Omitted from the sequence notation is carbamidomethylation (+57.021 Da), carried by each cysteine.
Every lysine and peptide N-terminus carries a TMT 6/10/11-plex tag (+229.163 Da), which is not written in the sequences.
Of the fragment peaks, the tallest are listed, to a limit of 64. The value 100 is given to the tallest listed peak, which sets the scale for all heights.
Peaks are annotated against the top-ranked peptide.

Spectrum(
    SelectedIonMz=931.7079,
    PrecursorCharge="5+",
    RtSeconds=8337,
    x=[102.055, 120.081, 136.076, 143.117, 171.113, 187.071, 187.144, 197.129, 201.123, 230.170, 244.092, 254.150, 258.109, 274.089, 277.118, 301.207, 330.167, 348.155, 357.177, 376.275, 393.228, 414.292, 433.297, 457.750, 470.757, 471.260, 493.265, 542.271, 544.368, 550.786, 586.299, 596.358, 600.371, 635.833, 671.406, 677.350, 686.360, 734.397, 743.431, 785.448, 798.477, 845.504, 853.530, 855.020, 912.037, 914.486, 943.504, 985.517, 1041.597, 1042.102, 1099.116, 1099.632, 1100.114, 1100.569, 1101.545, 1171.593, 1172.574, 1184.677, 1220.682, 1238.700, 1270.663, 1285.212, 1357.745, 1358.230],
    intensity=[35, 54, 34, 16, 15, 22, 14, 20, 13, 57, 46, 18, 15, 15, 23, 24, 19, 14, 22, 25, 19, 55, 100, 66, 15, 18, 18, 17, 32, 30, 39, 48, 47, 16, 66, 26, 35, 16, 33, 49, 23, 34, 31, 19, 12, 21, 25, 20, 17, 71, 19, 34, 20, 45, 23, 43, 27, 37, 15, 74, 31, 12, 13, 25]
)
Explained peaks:
y(1) +K: 376.275
y(2) +G: 433.297
y(3) +Y: 596.358
y(4) +F: 743.431
y(6) +AE: 943.504
y(9) +PVV: 1238.700
y(10)^2+ +K: 798.477
y(11)^2+ +L: 855.020
y(12)^2+ +N: 912.037
y(14)^2+ +PY: 1042.102
y(15)^2+ +N: 1099.116
y(20)^2+: 1357.745
b(1) +A: 301.207
b(2) +I: 414.292
b(3) +W: 600.371
b(4) +A: 671.406
b(5) +N: 785.448
b(6) +E: 914.486
b(7) +A: 985.517
b(8) +D: 1100.569
b(9) +A: 1171.593
b(10) +V: 1270.663
y(9)-H2O: 1220.682
internal AV-CO: 143.117
internal AV: 171.113
internal AD: 187.071
internal PV: 197.129
internal VT: 201.123
internal NE: 244.092
internal ADA: 258.109
internal FE: 277.118
internal TLD: 330.167
internal FEA: 348.155
internal ADAV: 357.177
internal PYNLK: 845.504
immonium E: 102.055
immonium F: 120.081
immonium Y: 136.076
whole tag: 230.170
Ranking:
1. AIWANEADAVTLDAGLVFEAGLNPYNLKPVVAEFYGK selected as M+1 (confidence 0.40)
2. AIWANEADAVTLDAGLVFEAGLN(+0.98)PYNLKPVVAEFYGK (confidence 0.35)

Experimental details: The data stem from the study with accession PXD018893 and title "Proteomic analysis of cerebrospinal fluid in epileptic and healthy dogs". The analysed material came from Canis lupus familiaris. Recorded for this sample: material: cerebrospinal fluid. The sample was digested using trypsin. The experiment used Q Exactive Plus as its mass spectrometer.